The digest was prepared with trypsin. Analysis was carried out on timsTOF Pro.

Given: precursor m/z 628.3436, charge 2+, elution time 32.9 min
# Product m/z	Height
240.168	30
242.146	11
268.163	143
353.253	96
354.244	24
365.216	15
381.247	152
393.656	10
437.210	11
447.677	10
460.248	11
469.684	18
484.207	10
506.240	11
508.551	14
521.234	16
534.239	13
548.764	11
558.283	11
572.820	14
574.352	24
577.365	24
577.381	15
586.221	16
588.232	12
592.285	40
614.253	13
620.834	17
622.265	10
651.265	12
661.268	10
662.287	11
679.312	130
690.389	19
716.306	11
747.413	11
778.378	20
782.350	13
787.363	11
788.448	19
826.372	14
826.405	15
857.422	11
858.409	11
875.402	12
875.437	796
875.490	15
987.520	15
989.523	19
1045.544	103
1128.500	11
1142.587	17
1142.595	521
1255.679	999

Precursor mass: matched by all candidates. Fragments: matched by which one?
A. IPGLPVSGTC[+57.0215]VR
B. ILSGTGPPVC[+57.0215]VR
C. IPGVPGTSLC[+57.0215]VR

A
Totals of matched b and y ions: 9 for A, 1 for B and 3 for C.

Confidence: 0.99
Marked peaks:
592.285,y5
679.312,y6
778.378,y7
875.437,y8
1045.544,y10
1142.595,y11
268.163,b3
381.247,b4
577.365,b6
662.287,y6-NH3
857.422,y8-H2O
858.409,y8-NH3
240.168,a3
353.253,a4
1255.679,prec
365.216,int(PGLP)